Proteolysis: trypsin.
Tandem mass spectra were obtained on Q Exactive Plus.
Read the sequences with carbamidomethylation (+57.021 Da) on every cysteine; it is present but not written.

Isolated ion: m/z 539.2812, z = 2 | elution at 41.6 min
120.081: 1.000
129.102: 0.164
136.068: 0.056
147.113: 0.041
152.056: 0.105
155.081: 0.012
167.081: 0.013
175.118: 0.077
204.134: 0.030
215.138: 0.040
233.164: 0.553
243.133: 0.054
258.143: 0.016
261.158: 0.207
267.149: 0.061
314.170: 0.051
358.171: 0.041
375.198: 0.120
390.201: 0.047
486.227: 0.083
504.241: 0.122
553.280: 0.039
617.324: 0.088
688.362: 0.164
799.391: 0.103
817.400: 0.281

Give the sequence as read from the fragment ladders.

From precursor m/z 539.2812 and charge 2+, the neutral mass comes to 1076.548 Da.

y ions in order from the C-terminus, measured from water plus a proton (19.018):
y1 147.113: +128.095 = K
y3 375.198: +228.085 = a mass that would fit M + P, or N + N
y4 504.241: +129.043 = E
y5 617.324: +113.083 = L/I
y6 688.362: +71.038 = A
From: last y ion; to: whole peptide (MH+); difference: 389.19 = a stretch of undetermined residues

In the b series, reading runs from the N-terminus and begins at a proton (1.007):
b2 261.158: +260.151 = a mass that would fit F + L/I
b3 390.201: +129.043 = E
b(n) 817.400: +427.199 = a stretch of undetermined residues
Going from the last b ion to the whole peptide (MH+ minus water): 242.14 = a mass that would fit E + L/I, or K + N

Across the two ladders, b 817.400 to the complement of y 375.198: 114.04 = N
Across the two ladders, b 817.400 to the complement of y 147.113: 114.05 = N

Partial sequence: [260.151]EALENNK. Each L may be isoleucine.

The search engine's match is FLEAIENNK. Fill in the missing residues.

FL weighs 260.152, for the gap of 260.151.
Peptide mass: 1076.550 Da (calculated).

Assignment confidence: confident, 99%
Annotation:
mz,ion
120.081,immonium F
129.102,y1-H2O
147.113,y1
215.138,int(LE-CO)
233.164,a2
243.133,int(LE)
261.158,b2
314.170,int(LEA)
358.171,y3-NH3
375.198,y3
390.201,b3
486.227,y4-H2O
504.241,y4
617.324,y5
688.362,y6
799.391,b7-H2O
817.400,b7